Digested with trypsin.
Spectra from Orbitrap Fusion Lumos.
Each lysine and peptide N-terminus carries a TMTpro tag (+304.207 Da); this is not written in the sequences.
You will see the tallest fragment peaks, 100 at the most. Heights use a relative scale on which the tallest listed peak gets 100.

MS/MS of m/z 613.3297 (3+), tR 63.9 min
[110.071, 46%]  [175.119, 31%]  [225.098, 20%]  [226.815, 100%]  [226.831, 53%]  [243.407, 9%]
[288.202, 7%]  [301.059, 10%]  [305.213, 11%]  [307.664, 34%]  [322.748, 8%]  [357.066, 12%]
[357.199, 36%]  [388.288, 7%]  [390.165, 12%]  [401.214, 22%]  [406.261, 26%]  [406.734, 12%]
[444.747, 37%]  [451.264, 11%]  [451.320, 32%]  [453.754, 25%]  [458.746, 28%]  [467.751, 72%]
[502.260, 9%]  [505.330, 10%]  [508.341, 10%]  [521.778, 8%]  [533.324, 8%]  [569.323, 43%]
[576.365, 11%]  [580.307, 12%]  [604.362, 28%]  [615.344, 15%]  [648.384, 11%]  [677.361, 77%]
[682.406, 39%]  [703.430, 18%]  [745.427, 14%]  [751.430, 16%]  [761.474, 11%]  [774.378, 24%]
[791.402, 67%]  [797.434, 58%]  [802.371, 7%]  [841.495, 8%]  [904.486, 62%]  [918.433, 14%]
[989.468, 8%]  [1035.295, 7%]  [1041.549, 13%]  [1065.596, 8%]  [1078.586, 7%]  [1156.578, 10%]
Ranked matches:
#1 TYLN(+0.98)HLNPEYLR (secure)
Modified residues: deamidation on N4 | Chemical formula: C78[13C]7H129N19[15N]2O24 | Error: -1.2 ppm | Share of listed intensity explained: 50% | Backbone bonds with an ion: 11 of 11 | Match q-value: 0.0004 | Protein: Methionine--tRNA ligase (metG, Q6MMA3) | Residues: 342-353 | Organism: Bdellovibrio bacteriovorus | Precursor neutral mass: 1836.967 Da
Peak assignments: 175.119: y1; 288.202: y2; 451.264: y3; 580.307: y4; 677.361: y5; 791.402: y6; 904.486: y7; 1041.549: y8; 1156.578: y9; 406.261: b1; 569.323: b2; 682.406: b3; 797.434: b4; 467.751: b5++; 774.378: y6-NH3; 458.746: b5-H2O++; 390.165: PEY internal; 110.071: Imm-H; 305.213: intact tag